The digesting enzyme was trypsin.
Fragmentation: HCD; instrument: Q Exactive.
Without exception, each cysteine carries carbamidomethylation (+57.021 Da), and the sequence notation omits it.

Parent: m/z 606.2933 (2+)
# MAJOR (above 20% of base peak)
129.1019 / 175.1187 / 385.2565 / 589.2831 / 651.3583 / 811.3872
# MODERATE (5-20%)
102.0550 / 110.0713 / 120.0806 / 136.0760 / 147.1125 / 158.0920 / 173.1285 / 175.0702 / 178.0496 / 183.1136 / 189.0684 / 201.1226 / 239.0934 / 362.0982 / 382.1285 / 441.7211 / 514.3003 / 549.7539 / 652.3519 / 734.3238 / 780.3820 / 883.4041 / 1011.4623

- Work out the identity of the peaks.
  175.1187 (y1+ +R); 385.2565 (y3+ +PL); 514.3003 (y4+ +E); 651.3583 (y5+ +H); 811.3872 (y6+ +C); 441.7211 (y7++ +A); 1011.4623 (y8+ +E); 549.7539 (y9++ +S); 201.1226 (b2+ +LS); 158.0920 (y1-NH3+); 183.1136 (b2-H2O+); 173.1285 (a2+); 102.0550 (immonium E); 110.0713 (immonium H)

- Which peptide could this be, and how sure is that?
  LSEACHEPLR
Match confidence: confident
Close rivals: nothing close